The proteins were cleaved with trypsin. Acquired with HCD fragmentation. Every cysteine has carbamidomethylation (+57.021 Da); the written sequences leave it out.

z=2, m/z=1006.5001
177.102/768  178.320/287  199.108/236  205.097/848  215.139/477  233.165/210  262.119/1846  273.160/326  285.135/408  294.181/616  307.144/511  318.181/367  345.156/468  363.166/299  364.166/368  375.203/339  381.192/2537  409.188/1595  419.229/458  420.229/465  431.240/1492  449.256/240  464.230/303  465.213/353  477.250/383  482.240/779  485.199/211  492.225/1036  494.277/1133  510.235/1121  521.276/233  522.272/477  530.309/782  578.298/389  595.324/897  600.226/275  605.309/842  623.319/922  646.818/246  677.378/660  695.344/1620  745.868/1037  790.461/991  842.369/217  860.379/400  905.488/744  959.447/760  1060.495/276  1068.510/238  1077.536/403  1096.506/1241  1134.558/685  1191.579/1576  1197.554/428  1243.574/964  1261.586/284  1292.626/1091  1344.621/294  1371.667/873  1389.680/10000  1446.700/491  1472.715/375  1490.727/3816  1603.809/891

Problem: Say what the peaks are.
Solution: 294.181 is y2; 431.240 is y3; 530.309 is y4; 677.378 is y5; 790.461 is y6; 905.488 is y7; 1077.536 is y9; 1134.558 is y10; 1191.579 is y11; 1292.626 is y12; 646.818 is y12^2; 1389.680 is y13; 695.344 is y13^2; 1490.727 is y14; 745.868 is y14^2; 1603.809 is y15; 205.097 is b2; 262.119 is b3; 409.188 is b4; 522.272 is b5; 623.319 is b6; 1371.667 is y13-H2O; 1472.715 is y14-H2O; 605.309 is b6-H2O; 177.102 is a2; 381.192 is a4; 494.277 is a5; 595.324 is a6; 199.108 is int. TP; 215.139 is int. IT; 285.135 is int. HF; 318.181 is int. GFI; 419.229 is int. GFIT; 485.199 is int. PTGGGD

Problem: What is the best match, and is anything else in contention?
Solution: GFGFITPTGGGDDLFVHFK (prob. 0.99)

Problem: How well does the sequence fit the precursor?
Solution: The expected m/z is 1006.4993, making the error +0.8 ppm.